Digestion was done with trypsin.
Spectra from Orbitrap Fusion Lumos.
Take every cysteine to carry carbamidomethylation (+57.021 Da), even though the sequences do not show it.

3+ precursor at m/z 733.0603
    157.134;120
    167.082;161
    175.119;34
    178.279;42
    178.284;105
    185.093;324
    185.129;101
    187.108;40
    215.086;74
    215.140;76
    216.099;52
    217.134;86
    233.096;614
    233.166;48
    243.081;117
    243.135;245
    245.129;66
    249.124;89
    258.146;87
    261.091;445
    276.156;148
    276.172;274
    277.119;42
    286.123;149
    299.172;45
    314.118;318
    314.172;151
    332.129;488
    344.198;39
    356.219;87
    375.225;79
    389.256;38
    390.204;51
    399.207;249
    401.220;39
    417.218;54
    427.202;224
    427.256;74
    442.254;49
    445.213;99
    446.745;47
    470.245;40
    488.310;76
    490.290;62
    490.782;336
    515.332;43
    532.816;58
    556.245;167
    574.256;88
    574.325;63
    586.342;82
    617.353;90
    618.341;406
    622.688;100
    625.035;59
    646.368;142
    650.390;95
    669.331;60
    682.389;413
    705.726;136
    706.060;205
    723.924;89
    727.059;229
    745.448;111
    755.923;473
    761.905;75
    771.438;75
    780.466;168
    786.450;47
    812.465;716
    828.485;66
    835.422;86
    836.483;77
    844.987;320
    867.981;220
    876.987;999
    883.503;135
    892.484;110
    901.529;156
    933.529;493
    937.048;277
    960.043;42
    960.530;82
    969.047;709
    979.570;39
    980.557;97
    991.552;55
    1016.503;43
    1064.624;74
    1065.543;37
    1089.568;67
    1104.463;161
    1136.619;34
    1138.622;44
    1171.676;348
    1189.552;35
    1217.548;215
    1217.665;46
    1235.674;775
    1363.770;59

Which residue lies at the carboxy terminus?
K = lysine.

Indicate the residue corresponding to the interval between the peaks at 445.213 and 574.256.
A gap of 129.043 fits glutamate (E), residue mass 129.043.

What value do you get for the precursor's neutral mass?
2196.159 Da, calculated as (m/z − 1.00728) × 3.

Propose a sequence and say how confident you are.
EMALELFKPFVM(ox)KELVEK
Match probability: 99%

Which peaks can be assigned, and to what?
int(AL-CO): 157.13
int(AL): 185.13
int(LE-CO): 215.14
int(PF-CO): 217.13
a_2: 233.10
b_2-H2O: 243.08
int(LE): 243.14
int(PF): 245.13
y_2-H2O: 258.15
b_2: 261.09
y_2: 276.16
int(FK): 276.17
b_3-H2O: 314.12
int(ALE): 314.17
b_3: 332.13
int(PFV): 344.20
int(LEL): 356.22
y_3: 375.23
int(LFK): 389.26
int(ELF): 390.20
a_4: 417.22
b_4-H2O: 427.20
int(ALEL): 427.26
b_4: 445.21
y_7²⁺: 446.75
y_4: 488.31
b_5-H2O: 556.25
b_5: 574.26
y_10-CH4SO²⁺: 586.34
y_5: 617.35
y_10²⁺: 618.34
y_15³⁺: 622.69
y_16³⁺: 646.37
y_11-CH4SO²⁺: 650.39
b_6-H2O: 669.33
y_11²⁺: 682.39
y_12-CH4SO²⁺: 723.92
precursor-H2O³⁺: 727.06
y_6: 745.45
y_12²⁺: 755.92
y_13-CH4SO²⁺: 780.47
y_13²⁺: 812.47
y_7-CH4SO: 828.49
y_14-CH4SO²⁺: 844.99
y_14-H2O²⁺: 867.98
y_14²⁺: 876.99
y_7: 892.48
y_15-CH4SO²⁺: 901.53
y_15²⁺: 933.53
y_16-CH4SO²⁺: 937.05
y_16-H2O²⁺: 960.04
y_16-NH3²⁺: 960.53
y_16²⁺: 969.05
y_8: 991.55
y_9: 1138.62
y_10-CH4SO: 1171.68
y_10-H2O: 1217.67
y_10: 1235.67
y_11: 1363.77